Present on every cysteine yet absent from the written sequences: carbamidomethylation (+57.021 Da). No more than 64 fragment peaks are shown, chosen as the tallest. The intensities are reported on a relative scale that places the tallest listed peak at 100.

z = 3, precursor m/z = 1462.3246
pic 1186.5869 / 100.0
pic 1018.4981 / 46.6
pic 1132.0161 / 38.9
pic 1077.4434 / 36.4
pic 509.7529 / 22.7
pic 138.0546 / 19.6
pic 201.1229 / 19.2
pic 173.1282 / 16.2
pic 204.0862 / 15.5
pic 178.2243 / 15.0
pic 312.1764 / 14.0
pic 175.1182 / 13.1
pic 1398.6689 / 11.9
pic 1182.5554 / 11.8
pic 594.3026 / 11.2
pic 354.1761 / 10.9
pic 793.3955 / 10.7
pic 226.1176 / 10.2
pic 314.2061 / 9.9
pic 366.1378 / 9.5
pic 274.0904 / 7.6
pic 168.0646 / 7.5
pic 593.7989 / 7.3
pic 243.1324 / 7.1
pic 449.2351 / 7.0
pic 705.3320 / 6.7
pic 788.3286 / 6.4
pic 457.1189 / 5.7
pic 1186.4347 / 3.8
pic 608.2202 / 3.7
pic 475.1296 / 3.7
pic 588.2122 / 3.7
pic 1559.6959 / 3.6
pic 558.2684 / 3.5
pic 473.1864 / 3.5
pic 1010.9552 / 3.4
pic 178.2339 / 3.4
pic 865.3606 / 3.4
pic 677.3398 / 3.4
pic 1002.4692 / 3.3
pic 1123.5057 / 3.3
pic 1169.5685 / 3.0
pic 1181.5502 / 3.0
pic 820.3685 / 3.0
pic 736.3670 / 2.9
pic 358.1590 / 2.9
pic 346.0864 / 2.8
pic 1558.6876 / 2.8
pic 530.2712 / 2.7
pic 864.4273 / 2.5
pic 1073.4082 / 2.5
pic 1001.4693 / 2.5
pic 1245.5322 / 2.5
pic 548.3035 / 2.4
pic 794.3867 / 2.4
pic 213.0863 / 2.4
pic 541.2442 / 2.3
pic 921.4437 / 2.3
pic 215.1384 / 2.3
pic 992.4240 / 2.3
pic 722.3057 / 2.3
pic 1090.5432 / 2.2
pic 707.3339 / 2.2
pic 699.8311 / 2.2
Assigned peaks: 175.1182 y1 | 312.1764 y2 | 449.2351 y3 | 548.3035 y4 | 736.3670 y6 | 793.3955 y7 | 864.4273 y8 | 921.4437 y9 | 1018.4981 y10 | 509.7529 y10++ | 1186.5869 y12 | 593.7989 y12++ | 1398.6689 y14 | 699.8311 y14++ | 1558.6876 y15 | 1132.0161 y21++ | 1181.5502 y22++ | 201.1229 b2 | 314.2061 b3 | 558.2684 b5 | 788.3286 b7 | 1001.4693 y10-NH3 | 1169.5685 y12-NH3 | 1010.9552 y19-NH3++ | 1123.5057 y21-NH3++ | 1073.4082 b10-H2O | 173.1282 a2 | 213.0863 internal PD | 215.1384 internal LE-CO | 226.1176 internal PQ | 243.1324 internal LE | 346.0864 internal DDD | 354.1761 internal PQQ | 358.1590 internal LED | 473.1864 internal LEDD | 475.1296 internal EDDD | 705.3320 internal PQQGFF | 1559.6959 y15 isotope
Possible identities:
#1 SLLEDDDMGDLVDAEEYLVPQQGFFCPDPAPGAGGMVHHR, probability 0.90
Mods: only the fixed ones; Formula: C190H282N50O64S3; Error: +0.2 ppm; Cleavages seen: 18 of 39; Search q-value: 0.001; Protein's organism: Homo sapiens

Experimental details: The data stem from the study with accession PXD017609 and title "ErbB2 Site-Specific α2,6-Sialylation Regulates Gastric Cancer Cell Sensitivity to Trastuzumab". The sample was obtained from Homo sapiens. Sample details: material: ErbB2 immunoprecipitate, gel band. Enzyme used for proteolysis: trypsin. Recorded with HCD fragmentation (instrument: Orbitrap Fusion).